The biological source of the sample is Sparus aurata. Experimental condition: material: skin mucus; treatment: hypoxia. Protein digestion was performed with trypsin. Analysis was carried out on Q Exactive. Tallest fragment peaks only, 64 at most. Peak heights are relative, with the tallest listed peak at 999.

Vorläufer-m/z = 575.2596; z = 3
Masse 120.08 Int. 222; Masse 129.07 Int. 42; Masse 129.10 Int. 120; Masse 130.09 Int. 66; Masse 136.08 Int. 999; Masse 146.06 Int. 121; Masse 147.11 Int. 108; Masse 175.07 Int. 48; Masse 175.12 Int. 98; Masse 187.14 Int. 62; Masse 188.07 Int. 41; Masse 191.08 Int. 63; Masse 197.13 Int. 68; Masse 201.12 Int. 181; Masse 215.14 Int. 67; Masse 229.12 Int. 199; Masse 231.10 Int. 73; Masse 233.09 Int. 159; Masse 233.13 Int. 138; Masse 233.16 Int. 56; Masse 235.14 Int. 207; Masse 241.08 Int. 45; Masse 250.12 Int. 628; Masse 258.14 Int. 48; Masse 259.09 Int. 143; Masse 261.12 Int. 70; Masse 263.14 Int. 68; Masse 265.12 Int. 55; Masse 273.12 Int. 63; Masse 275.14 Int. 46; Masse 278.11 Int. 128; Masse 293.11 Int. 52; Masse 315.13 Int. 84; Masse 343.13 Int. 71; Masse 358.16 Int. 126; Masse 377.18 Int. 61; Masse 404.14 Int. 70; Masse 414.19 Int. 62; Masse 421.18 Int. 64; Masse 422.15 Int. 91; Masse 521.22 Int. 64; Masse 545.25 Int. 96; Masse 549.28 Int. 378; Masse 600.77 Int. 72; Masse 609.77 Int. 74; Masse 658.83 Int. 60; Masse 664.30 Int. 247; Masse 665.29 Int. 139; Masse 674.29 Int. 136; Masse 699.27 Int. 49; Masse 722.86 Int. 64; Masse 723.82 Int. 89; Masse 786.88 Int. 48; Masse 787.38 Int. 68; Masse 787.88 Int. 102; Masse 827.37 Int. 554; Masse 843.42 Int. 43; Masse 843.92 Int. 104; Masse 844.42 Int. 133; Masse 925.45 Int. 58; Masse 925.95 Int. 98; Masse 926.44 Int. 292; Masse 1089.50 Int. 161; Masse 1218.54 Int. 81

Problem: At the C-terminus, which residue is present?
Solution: Lysine [K].

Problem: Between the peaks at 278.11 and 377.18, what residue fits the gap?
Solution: Observed 99.07, residue mass 99.07, matched to valine (V).

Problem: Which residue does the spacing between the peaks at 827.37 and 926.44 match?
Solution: The gap is 99.07, which matches valine (V), residue mass 99.07.

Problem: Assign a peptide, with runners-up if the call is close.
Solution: NYVEEYVYDMRDK
ID confidence: confident, 99%

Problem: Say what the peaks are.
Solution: 147.11 y1 | 549.28 y4 | 275.14 y4^2 | 664.30 y5 | 827.37 y6 | 414.19 y6^2 | 926.44 y7 | 1089.50 y8 | 545.25 y8^2 | 1218.54 y9 | 609.77 y9^2 | 674.29 y10^2 | 723.82 y11^2 | 278.11 b2 | 377.18 b3 | 129.10 y1-H2O | 130.09 y1-NH3 | 600.77 y9-H2O^2 | 665.29 y10-H2O^2 | 250.12 a2 | 201.12 VE-CO internal | 229.12 VE internal | 231.10 EE-CO internal | 235.14 YV-CO internal | 241.08 EE-H2O internal | 259.09 EE internal | 263.14 YV internal | 265.12 EY-CO internal | 293.11 EY internal | 358.16 VEE internal | 404.14 EEY-H2O internal | 422.15 EEY internal | 521.22 YVEE internal | 136.08 Y immonium